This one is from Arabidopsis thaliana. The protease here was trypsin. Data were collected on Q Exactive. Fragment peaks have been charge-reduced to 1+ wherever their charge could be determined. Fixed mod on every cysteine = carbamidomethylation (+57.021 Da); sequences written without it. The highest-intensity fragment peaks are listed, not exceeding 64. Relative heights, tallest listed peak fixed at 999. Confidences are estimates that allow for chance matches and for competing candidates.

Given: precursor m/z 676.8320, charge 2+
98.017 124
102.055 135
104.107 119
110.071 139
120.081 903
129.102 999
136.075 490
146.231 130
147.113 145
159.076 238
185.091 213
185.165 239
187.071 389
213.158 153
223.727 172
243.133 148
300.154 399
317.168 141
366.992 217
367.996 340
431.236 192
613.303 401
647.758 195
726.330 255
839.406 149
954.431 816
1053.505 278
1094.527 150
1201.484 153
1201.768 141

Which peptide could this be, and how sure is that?
GELVDLSFSEEK (99%)

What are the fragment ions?
147.113 (y1), 726.330 (y6), 839.406 (y7), 954.431 (y8), 1053.505 (y9), 187.071 (b2), 300.154 (b3), 129.102 (y1-18), 159.076 (a2), 185.165 (LV-28 internal), 213.158 (LV internal), 243.133 (EL internal), 102.055 (Imm-E), 120.081 (Imm-F)

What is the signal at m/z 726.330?
That's y6 at m/z 726.330, in other words the last 6 residues (SFSEEK), charge 1+.

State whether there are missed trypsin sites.
No, none.

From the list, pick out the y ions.
y1, y6, y7, y8 and y9.

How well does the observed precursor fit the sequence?
Theory gives m/z 676.8326; the error is then -0.9 ppm.